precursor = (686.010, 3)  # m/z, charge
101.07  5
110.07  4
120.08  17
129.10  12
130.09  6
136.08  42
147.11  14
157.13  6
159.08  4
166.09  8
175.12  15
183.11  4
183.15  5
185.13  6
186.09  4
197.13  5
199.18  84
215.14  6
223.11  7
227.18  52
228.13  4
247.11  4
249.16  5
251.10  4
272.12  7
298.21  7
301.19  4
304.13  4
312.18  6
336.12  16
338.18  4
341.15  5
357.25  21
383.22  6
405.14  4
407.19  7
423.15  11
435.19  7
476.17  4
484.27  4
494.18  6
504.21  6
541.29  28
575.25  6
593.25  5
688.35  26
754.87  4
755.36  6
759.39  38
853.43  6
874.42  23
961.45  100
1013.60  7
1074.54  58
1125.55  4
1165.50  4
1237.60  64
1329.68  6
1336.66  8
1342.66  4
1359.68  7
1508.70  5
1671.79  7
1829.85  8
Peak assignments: 110.07 imm H, 120.08 imm F, 136.08 imm Y, 157.13 internal-LA-CO, 159.08 internal-AS, 175.12 y1, 185.13 internal-LA, 199.18 a2, 223.11 internal-SY-CO, 227.18 b2, 251.10 internal-SY, 272.12 internal-GDV, 298.21 b3, 312.18 y2, 336.12 internal-YGD, 383.22 y3, 423.15 internal-SYGD, 435.19 internal-YGDV, 484.27 y4, 541.29 y5, 688.35 y6, 754.87 y14^2+, 755.36 y14^2+ iso1, 759.39 y7, 874.42 y8, 961.45 y9, 1074.54 y10, 1237.60 y11, 1336.66 y12, 1508.70 y14, 1671.79 y15, 1829.85 y17
Candidate sequences:
1) ILASYGDVYISDAFGTAHR (very strong)
Matched intensity: 77% | Backbone bonds with an ion: 16 of 18 | Neutral mass: 2055.008 Da | Order taken from the database: G6-D7

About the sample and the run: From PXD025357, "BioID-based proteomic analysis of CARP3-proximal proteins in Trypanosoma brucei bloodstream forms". Sample: Trypanosoma brucei. Sample conditions: material: cells; time: bloodstream form. Protease: trypsin. Tandem mass spectra were obtained on Q Exactive. Where isotope peaks gave a fragment's charge, it was converted to its singly charged m/z.